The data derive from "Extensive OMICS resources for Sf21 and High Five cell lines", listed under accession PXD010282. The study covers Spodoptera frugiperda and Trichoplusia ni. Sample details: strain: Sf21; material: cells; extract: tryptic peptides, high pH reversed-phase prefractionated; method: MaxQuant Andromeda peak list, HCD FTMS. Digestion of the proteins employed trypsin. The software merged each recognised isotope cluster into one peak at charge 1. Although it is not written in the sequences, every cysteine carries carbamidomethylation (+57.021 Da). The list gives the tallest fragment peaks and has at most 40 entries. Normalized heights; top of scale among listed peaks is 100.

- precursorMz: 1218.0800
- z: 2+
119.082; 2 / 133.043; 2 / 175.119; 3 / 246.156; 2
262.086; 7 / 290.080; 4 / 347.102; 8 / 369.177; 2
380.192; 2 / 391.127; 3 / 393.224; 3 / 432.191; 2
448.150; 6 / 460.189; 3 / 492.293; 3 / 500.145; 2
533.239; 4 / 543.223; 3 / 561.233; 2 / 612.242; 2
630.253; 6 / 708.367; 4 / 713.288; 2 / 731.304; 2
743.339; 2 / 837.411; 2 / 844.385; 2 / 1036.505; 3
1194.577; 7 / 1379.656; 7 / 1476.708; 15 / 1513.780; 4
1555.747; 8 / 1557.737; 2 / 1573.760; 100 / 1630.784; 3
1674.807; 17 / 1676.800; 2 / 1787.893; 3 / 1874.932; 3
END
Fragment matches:
1573.760,y15
1674.807,y16
1476.708,y14
347.102,CEG internal
1555.747,y15-H2O
1379.656,y13
1194.577,y11
262.086,b2
448.150,b4
630.253,b6-H2O
708.367,y6
533.239,a5
290.080,CE internal
543.223,b5-H2O
391.127,b3
393.224,y3
175.119,y1
1787.893,y17
492.293,y4
460.189,CEGL internal
1874.932,y18
1036.505,y9
561.233,b5
743.339,b7-H2O
380.192,PPGQ internal
844.385,b8-H2O
837.411,y7
246.156,y2
133.043,imm(C(cam))
Match: TCEGLSITPPGQGTAQESEVFAR
Confidence: firm
Modifications: only the fixed ones
Explained intensity: 90%
Bonds covered: 17 of 22